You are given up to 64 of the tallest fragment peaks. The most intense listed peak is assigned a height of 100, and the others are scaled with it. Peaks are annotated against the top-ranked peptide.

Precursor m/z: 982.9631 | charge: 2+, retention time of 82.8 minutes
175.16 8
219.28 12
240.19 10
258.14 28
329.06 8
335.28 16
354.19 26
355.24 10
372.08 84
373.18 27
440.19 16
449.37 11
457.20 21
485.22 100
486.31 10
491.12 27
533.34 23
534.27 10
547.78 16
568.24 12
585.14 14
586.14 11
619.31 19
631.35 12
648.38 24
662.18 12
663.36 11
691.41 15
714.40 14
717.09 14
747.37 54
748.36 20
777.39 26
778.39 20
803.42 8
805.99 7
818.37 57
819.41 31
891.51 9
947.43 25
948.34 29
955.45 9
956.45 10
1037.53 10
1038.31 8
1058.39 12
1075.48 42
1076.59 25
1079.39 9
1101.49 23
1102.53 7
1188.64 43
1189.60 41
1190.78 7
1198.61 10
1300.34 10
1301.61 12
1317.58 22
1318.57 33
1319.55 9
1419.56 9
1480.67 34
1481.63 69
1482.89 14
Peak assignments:
175.16	y1
335.28	y2
491.12	y4
619.31	y5
747.37	y7
818.37	y8
947.43	y9
1075.48	y10
1188.64	y11
1317.58	y12
1480.67	y13
258.14	b2
372.08	b3
485.22	b4
648.38	b5
777.39	b6
240.19	b2-18
354.19	b3-18
631.35	b5-17
457.20	a4
373.18	b3 isotope
486.31	b4 isotope
748.36	y7 isotope
819.41	y8 isotope
1076.59	y10 isotope
1189.60	y11 isotope
Ranked matches:
#1 [Formyl]-TQNIYELQEAGAQGVC[Carbamidomethyl]R (50%)
#2 T[Formyl]QNIYELQEAGAQGVC[Carbamidomethyl]R (35%)
Observed mass: 1963.912 Da

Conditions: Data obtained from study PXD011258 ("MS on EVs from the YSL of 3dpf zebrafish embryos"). Source organism: Danio rerio. The digest was prepared with trypsin. These are HCD spectra acquired on LTQ Orbitrap. Fragment m/z values are accurate only to about 0.5.